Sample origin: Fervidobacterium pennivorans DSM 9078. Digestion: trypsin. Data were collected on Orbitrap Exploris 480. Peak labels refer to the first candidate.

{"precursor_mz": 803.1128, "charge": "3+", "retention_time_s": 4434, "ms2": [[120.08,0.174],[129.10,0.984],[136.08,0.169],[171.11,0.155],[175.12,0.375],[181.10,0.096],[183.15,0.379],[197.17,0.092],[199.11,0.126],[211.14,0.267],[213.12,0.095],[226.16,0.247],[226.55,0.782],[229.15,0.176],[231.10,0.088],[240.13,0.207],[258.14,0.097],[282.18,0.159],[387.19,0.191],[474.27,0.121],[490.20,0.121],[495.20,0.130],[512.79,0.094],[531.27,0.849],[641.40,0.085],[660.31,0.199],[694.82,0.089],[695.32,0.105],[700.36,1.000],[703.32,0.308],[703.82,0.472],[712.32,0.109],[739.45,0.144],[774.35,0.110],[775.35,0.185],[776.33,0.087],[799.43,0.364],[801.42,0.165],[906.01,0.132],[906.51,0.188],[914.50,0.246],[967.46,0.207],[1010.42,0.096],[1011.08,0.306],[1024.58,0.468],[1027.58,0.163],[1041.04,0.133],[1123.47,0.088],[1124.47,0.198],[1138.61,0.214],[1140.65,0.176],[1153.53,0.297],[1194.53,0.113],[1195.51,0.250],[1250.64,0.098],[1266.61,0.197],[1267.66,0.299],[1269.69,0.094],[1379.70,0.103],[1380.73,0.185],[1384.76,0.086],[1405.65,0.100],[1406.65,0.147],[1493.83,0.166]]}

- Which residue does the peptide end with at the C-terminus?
  R = arginine.

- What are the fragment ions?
  175.12 (y1), 474.27 (y4), 700.36 (y6), 799.43 (y7), 1024.58 (y9), 512.79 (y9++), 1138.61 (y10), 1267.66 (y11), 1380.73 (y12), 1493.83 (y13), 906.01 (y16++), 1011.08 (y18++), 258.14 (b2), 387.19 (b3), 801.42 (b7), 914.50 (b8), 1027.58 (b9), 1140.65 (b10), 1269.69 (b11), 1250.64 (y11-NH3), 240.13 (b2-H2O), 641.40 (int. PIGFII), 120.08 (F immonium)

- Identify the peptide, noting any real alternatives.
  {"KEEPIGFIIIENPKVPEVAER": "confident"}

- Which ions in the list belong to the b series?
  b2, b3, b7, b8, b9, b10 and b11.

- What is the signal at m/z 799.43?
  The peak at m/z 799.43 belongs to y7, i.e. the last 7 residues (VPEVAER), charge 1+.

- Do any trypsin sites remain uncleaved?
  2 skipped, after K1 and K14.